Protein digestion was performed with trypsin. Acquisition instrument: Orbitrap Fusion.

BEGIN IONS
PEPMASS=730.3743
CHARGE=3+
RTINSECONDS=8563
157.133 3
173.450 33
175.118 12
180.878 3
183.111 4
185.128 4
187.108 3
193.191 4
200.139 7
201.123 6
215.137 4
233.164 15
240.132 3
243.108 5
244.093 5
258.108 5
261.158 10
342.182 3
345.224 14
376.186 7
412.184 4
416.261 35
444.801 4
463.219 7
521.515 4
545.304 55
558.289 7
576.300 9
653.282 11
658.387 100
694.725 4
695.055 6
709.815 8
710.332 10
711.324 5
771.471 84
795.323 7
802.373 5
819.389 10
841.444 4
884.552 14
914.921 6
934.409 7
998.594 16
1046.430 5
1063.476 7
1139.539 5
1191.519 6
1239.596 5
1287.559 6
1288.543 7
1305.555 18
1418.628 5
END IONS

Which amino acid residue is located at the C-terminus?
R = arginine.

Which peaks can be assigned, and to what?
175.12  y1
183.11  int. SL-H2O
201.12  int. SL
233.16  a2
243.11  int. QN
244.09  int. NE
258.11  int. EQ
261.16  b2
345.22  y3
376.19  b3
416.26  y4
463.22  b4
545.30  y5
558.29  b5-H2O
576.30  b5
658.39  y6
771.47  y7
802.37  b7-NH3
819.39  b7
884.55  y8
934.41  b8
998.59  y9
1046.43  b9-NH3
1063.48  b9
1191.52  b10
1287.56  b11-H2O
1288.54  b11-NH3
1305.56  b11
1418.63  b12

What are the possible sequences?
1) IFDSLNEDEQNLLLEAGLR (prob. 99%)

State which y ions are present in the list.
y1, y3, y4, y5, y6, y7, y8 and y9.